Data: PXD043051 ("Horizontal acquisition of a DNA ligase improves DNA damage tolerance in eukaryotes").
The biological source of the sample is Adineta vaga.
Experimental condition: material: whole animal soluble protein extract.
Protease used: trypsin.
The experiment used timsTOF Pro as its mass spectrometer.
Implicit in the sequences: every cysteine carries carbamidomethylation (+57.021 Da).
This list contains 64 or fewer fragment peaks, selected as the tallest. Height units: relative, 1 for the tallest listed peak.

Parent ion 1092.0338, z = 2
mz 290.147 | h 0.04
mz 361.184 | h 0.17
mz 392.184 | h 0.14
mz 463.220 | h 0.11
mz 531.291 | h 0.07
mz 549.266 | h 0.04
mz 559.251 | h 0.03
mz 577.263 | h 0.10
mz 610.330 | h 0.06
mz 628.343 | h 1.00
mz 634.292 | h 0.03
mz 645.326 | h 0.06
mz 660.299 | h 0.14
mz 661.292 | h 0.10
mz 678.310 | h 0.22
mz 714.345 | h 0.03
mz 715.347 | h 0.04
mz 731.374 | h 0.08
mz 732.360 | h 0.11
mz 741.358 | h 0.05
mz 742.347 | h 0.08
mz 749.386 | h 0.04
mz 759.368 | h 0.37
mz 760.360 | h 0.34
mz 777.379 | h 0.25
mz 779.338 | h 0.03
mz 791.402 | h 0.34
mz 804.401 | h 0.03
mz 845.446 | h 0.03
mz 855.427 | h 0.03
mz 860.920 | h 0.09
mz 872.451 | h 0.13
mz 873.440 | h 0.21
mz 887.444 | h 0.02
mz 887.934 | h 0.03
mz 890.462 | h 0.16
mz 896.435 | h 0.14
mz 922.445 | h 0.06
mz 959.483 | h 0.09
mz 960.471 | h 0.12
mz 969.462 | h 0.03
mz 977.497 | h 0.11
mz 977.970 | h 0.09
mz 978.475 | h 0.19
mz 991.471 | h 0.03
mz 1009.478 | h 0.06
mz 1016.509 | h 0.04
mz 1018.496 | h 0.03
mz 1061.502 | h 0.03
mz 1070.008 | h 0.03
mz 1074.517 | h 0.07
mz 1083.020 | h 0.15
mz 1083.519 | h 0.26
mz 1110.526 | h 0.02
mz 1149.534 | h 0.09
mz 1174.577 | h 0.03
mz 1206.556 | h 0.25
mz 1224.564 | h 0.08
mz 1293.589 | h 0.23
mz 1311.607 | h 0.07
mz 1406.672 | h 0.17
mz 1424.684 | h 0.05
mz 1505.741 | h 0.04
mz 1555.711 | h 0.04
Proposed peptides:
1. DLYANTVLSGGT(-h2o)SMYPGIADR (leaning, 70%)
2. DLYANTVLSGGTS(-h2o)MYPGIADR (doubtful, 5%)
Localization is not certain.
Peak annotations (best match):
  628.343 y6
  759.368 b7-H2O
  760.360 b7-NH3
  791.402 y7
  1083.519 p-NH3(2+)
  777.379 b7
  1206.556 y12
  1293.589 y13
  678.310 b6
  873.440 b8-NH3
  978.475 y19(2+)+i
  361.184 y3
  1406.672 y14
  890.462 b8
  1083.020 p-H2O(2+)
  392.184 b3
  660.299 b6-H2O
  896.435 y18(2+)
  872.451 b8-H2O
  960.471 b9-NH3
  463.220 b4
  977.497 b9
  577.263 b5
  1149.534 y11
  860.920 y17(2+)
  959.483 b9-H2O
  977.970 y19(2+)
  531.291 y5
  1074.517 b11-NH3
  1009.478 y9
  922.445 y8
  610.330 y6-H2O
  290.147 y2
  1505.741 y15
  1555.711 b15
  749.386 a7
  1016.509 b10-H2O
  549.266 a5
  1174.577 b12
  887.934 y18-NH3(2+)
  991.471 y9-H2O
  559.251 b5-H2O
  969.462 y19-NH3(2+)